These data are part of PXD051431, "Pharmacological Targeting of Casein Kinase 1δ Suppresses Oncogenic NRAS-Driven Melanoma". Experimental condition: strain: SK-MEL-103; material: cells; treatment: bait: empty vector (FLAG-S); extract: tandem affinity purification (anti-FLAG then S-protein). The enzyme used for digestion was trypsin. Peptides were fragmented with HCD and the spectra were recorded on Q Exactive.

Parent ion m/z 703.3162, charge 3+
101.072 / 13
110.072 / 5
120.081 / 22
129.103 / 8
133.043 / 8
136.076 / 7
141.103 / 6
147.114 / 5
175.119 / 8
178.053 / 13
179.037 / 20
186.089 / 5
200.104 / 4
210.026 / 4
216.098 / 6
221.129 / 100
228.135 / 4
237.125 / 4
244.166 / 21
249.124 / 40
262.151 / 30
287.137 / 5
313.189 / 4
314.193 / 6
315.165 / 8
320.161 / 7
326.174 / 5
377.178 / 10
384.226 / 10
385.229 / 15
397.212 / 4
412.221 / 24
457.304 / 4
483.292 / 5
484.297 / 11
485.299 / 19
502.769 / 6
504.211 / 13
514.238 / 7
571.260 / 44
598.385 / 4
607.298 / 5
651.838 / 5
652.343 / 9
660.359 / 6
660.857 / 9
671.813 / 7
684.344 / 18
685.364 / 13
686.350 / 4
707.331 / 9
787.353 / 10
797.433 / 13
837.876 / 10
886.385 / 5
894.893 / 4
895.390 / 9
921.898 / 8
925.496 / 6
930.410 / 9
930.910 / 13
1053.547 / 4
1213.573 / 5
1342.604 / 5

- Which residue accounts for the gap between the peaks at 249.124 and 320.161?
  The residue mass of alanine (A) is 71.037, which matches the gap of 71.037.

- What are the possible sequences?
  TFANTC[+57.0215]AEC[+57.0215]QQLIGHDSR
Probability: 99%
Other contenders: -

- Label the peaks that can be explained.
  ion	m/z
Imm-Q	101.072
Imm-H	110.072
Imm-F	120.081
Imm-C(cam)	133.043
y1	175.119
internal-AN	186.089
internal-NT	216.098
a2	221.129
b2	249.124
y2	262.151
internal-ANT	287.137
b3	320.161
y3	377.178
internal-QQLI	483.292
y4	514.238
y5	571.260
y10++	607.298
y11++	671.813
y6	684.344
y12++	707.331
y13++	787.353
y7	797.433
y14++	837.876
y15-NH3++	886.385
y15++	894.893
y15++ M+1	895.390
y16-NH3++	921.898
y8	925.496
y16++	930.410
y16++ M+1	930.910
y9	1053.547
y10	1213.573

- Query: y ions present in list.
  y1, y2, y3, y4, y5, y6, y7, y8, y9, y10, y11, y12, y13, y14, y15 and y16.

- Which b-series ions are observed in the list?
  b2 and b3.

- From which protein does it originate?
  Four and a half LIM domains protein 3 (FHL3, Q13643), residues 35 to 52.

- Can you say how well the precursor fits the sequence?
  Compared with the calculated m/z (703.3143), the error amounts to +2.7 ppm.